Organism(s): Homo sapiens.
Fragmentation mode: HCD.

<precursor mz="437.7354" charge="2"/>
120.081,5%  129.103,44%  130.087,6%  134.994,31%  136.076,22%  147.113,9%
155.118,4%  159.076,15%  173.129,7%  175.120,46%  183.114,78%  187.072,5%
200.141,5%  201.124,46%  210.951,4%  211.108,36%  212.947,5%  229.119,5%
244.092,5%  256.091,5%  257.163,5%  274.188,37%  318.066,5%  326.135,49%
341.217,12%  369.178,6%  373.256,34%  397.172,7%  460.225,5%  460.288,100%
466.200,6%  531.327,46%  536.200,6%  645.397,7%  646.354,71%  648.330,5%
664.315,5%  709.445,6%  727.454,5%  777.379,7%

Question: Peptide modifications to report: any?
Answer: None to report.

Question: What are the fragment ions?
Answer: 159.076 = internal-AS, 175.120 = y(1)+, 187.072 = internal-DA, 201.124 = a(2)+, 211.108 = b(2)-H2O+, 229.119 = b(2)+, 257.163 = y(2)-NH3+, 274.188 = y(2)+, 326.135 = b(3)-H2O+, 373.256 = y(3)+, 397.172 = b(4)-H2O+, 460.288 = y(4)+, 531.327 = y(5)+, 646.354 = y(6)+

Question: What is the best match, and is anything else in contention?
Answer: EVDASVVR (almost certain, 99%)

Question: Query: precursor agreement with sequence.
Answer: The calculated m/z equals 437.7351; accordingly, the error equals +0.7 ppm.

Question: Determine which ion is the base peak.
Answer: The ion y(4)+ accounts for m/z 460.288: the last 4 residues (SVVR), charge 1+.

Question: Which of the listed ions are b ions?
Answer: b2.

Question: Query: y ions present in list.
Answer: y1, y2, y3, y4, y5 and y6.